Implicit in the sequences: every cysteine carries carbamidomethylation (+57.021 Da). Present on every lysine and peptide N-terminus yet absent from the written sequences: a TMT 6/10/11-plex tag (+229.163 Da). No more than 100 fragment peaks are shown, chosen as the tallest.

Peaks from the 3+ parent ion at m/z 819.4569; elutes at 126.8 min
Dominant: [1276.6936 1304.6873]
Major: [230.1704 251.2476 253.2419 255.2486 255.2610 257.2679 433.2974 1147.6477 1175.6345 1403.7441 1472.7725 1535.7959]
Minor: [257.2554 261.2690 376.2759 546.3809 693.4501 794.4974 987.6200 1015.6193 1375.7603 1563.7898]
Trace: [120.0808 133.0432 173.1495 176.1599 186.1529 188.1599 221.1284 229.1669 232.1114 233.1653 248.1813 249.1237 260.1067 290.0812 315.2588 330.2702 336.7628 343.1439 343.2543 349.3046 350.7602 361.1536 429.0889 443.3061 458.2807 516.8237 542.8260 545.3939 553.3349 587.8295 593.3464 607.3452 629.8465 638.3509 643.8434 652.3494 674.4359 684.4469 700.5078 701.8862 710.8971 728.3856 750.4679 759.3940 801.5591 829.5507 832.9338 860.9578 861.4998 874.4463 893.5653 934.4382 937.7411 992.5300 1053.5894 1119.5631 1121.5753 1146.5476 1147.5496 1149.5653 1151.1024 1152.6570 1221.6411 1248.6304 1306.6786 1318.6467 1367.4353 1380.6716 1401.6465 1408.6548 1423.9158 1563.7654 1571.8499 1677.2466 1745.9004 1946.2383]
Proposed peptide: LKEGECEVCVTFLGK (99%)
Modified residues: only the fixed ones
Bonds covered: 12 of 14
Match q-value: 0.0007
Protein match: Mesencephalic astrocyte-derived neurotrophic factor (A0A3Q2EF80)
Protein positions: 23-37
Taxon: Cyprinodon variegatus
Neutral mass: 2455.349 Da
Residues whose order the peaks leave open: G4-E5, C6-E7
Peak annotations: 120.0808: F immonium | 133.0432: C(cam) immonium | 230.1704: intact tag | 315.2588: a(1) | 343.1439: internal CVT-H2O | 343.2543: b(1) | 350.7602: b(2)^2 | 361.1536: internal CVT | 376.2759: y(1) | 433.2974: y(2) | 546.3809: y(3) | 643.8434: b(7)-H2O^2 | 693.4501: y(4) | 700.5078: b(2) | 794.4974: y(5) | 801.5591: a(3) | 829.5507: b(3) | 893.5653: y(6) | 987.6200: a(5) | 1015.6193: b(5) | 1053.5894: y(7) | 1152.6570: y(8) | 1276.6936: a(7) | 1304.6873: b(7) | 1535.7959: a(9) | 1563.7898: b(9) | 1745.9004: b(11)-H2O

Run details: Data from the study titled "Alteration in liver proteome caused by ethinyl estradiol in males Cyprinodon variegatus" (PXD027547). Material from Cyprinodon variegatus was analysed. The digestion used trypsin. For these measurements the instrument was LTQ Orbitrap Elite.